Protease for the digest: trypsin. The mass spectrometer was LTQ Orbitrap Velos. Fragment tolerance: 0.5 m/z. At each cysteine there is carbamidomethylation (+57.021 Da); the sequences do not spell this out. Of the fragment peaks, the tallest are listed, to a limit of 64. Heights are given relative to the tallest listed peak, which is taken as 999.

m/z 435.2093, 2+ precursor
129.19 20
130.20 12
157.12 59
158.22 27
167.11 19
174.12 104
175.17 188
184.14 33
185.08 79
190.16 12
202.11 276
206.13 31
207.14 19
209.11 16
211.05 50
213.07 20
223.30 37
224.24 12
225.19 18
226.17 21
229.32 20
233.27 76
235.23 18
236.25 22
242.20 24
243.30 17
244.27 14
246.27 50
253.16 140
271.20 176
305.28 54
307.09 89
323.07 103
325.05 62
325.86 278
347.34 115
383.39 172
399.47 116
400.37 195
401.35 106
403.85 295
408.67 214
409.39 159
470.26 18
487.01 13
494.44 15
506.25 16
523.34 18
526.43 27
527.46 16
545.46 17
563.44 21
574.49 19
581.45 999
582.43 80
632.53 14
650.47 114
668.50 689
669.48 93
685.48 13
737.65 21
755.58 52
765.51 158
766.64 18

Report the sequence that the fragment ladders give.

Charge 2+ and m/z 435.2093 put the neutral mass of the precursor at 868.404 Da.

y ladder (C-terminus first), start = water + proton (19.018):
y1 175.17: +156.15 = R
y2 246.27: +71.10 = A
y3 347.34: +101.07 = T
y5 581.45: +234.11 = a mass that would fit A + Y, or F + S, or H + P, or M(+15.99) + S
y6 668.50: +87.05 = S
y7 755.58: +87.08 = S
Gap from the last y ion to MH+: 113.83 = N

These steps get as far as NSS<gap 234.11>TAR, leaving the gaps open.

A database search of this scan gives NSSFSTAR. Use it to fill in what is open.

- FS: calculated 234.100, observed 234.11
Total: 868.404 Da calculated, 868.404 Da from the precursor.

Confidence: near certain
Fragment annotation: 175.17 (y1); 246.27 (y2); 347.34 (y3); 581.45 (y5); 668.50 (y6); 755.58 (y7); 202.11 (b2); 157.12 (y1-H2O); 563.44 (y5-H2O); 650.47 (y6-H2O); 184.14 (b2-H2O); 185.08 (b2-NH3); 271.20 (b3-H2O); 174.12 (a2); 582.43 (y5 M+1); 669.48 (y6 M+1)